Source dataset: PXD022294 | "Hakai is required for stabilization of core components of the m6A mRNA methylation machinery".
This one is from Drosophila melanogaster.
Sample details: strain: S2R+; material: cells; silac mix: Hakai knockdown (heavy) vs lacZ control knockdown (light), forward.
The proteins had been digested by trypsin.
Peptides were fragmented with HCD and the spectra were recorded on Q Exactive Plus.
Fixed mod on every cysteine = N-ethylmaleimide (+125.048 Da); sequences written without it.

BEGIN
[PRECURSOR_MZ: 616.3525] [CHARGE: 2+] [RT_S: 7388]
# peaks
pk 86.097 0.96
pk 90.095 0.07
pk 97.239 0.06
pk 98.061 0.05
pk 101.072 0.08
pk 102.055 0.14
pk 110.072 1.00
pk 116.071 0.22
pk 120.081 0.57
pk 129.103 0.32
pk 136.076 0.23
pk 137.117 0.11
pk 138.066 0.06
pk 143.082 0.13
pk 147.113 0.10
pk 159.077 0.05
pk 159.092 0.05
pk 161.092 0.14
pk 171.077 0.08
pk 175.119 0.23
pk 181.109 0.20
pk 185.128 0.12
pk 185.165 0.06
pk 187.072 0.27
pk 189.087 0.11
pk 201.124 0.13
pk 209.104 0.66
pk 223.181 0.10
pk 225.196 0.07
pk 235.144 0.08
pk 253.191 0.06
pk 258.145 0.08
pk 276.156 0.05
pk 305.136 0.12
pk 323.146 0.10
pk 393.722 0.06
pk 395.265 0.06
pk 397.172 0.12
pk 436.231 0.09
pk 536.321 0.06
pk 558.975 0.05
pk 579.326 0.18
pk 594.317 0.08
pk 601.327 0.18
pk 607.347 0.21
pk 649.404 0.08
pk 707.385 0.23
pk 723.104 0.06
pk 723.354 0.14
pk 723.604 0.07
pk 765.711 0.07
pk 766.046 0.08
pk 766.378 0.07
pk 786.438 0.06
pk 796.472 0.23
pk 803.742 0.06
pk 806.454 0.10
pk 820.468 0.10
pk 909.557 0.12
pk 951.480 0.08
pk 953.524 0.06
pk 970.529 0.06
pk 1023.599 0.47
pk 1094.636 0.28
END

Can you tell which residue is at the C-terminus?
Arginine, written R.

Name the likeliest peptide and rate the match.
HANIFLTLFR 99%

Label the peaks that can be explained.
86.097 = imm(L/I), 110.072 = imm(H), 120.081 = imm(F), 175.119 = y1, 181.109 = a2, 209.104 = b2, 305.136 = b3-H2O, 323.146 = b3, 436.231 = b4, 536.321 = y4, 607.347 = precursor-H2O++, 649.404 = y5, 796.472 = y6, 909.557 = y7, 1023.599 = y8, 1094.636 = y9

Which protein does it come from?
AT01533p (Tmem214, Q9VKM7), residues 354 to 363.

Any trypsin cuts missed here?
No site was missed.

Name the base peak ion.
Peak at m/z 110.072, assigned imm(H): the immonium ion of histidine.

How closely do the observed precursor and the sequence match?
theoretical_mz=616.3509; error=+2.5 ppm.